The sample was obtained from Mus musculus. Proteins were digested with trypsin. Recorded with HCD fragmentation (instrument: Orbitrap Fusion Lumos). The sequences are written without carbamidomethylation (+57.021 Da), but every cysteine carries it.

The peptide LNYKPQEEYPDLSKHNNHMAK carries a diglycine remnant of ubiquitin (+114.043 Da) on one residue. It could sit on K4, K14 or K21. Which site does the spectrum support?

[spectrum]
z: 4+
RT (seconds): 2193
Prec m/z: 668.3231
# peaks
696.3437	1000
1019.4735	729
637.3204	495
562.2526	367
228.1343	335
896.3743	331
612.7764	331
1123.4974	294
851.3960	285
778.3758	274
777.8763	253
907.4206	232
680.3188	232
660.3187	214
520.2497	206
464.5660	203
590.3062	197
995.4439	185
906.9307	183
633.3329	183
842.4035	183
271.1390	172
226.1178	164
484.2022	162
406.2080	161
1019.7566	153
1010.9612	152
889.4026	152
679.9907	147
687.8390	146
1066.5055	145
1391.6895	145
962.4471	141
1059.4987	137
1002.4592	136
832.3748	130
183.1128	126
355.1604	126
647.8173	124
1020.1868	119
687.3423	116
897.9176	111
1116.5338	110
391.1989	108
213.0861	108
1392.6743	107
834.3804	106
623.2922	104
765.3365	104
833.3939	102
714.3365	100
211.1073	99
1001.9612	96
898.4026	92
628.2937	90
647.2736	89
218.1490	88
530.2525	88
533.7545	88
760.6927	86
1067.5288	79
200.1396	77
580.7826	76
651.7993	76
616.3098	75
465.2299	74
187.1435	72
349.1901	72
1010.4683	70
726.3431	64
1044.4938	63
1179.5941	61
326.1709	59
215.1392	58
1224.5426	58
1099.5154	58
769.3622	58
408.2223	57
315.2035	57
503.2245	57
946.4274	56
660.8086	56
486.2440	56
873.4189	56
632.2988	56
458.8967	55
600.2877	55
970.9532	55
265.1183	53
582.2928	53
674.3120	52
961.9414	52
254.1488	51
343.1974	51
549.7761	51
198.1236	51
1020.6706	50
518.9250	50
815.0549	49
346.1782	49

Result: site K4, LNYK[+114.0429]PQEEYPDLSKHNNHMAK. Judged by y12^3+ at 464.5660, y12^2+ at 696.3437 and y13^2+ at 777.8763, the fit is to K4 and not to K14. When tested against y12^2+ at 696.3437, y13^2+ at 777.8763 and y7 at 851.3960, the placement at K4 holds and the placement at K21 does not.

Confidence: firm, 99%
Peak assignments: 696.3437 y12^2+; 1019.4735 y17^2+; 228.1343 b2; 851.3960 y7; 778.3758 y13^2+ isotope; 777.8763 y13^2+; 680.3188 b10-NH3^2+; 520.2497 int NYK[+114.0429]; 464.5660 y12^3+; 590.3062 y10^2+; 906.9307 y15^2+; 633.3329 b4; 842.4035 y14^2+; 226.1178 int PQ; 484.2022 int PQEE; 406.2080 int YK[+114.0429]; 1010.9612 y17-NH3^2+; 679.9907 y17^3+; 687.8390 y12-NH3^2+; 1066.5055 y9; 1391.6895 y12; 962.4471 y8-NH3; 355.1604 int PQE; 647.8173 y11^2+; 687.3423 y12-H2O^2+; 897.9176 y15-H2O^2+; 1116.5338 b8; 391.1989 b3; 213.0861 int PD; 834.3804 y7-NH3; 833.3939 y14-H2O^2+; 714.3365 y6; 211.1073 b2-NH3; 898.4026 y15-NH3^2+; 218.1490 y2; 533.7545 y9^2+; 760.6927 y18^3+; 200.1396 a2; 616.3098 b4-NH3; 349.1901 y3; 1010.4683 y17-H2O^2+; 1179.5941 y10; 326.1709 int PDL; 1099.5154 b8-NH3; 769.3622 y13-NH3^2+; 486.2440 y4; 600.2877 y5; 970.9532 y16^2+; 961.9414 y16-H2O^2+; 198.1236 int PQ-CO; 518.9250 y13^3+; 815.0549 y19^3+
Likely interfering peptide: LTGAVMHYGNM[+15.9949]K, charge 2, m/z 669.32; its peaks: 215.1392 b2; 343.1974 b4; 765.3365 y6; 896.3743 y7; 995.4439 y8; 1044.4938 b10; 1123.4974 y10; 1224.5426 y11